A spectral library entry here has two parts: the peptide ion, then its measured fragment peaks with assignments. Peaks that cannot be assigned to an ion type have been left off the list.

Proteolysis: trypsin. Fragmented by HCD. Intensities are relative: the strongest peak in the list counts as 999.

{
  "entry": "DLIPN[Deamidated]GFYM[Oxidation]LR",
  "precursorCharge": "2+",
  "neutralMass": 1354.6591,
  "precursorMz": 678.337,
  "msms": [[120.081, 268, "immonium F"], [136.076, 161, "immonium Y"], [158.094, 50, "y1-NH3"], [175.120, 292, "y1"], [201.124, 999, "a2"], [229.119, 847, "b2"], [270.110, 69, "int. PN[Deamidated]G"], [475.742, 291, "y8-CH4SO++"], [507.740, 693, "y8++"], [598.305, 83, "y4"], [738.396, 267, "y6-CH4SO"], [745.377, 47, "y5"], [802.393, 241, "y6"], [853.423, 390, "y7-CH4SO"], [917.419, 556, "y7"], [950.476, 785, "y8-CH4SO"], [1014.469, 416, "y8"]]
}
Certainty: almost certain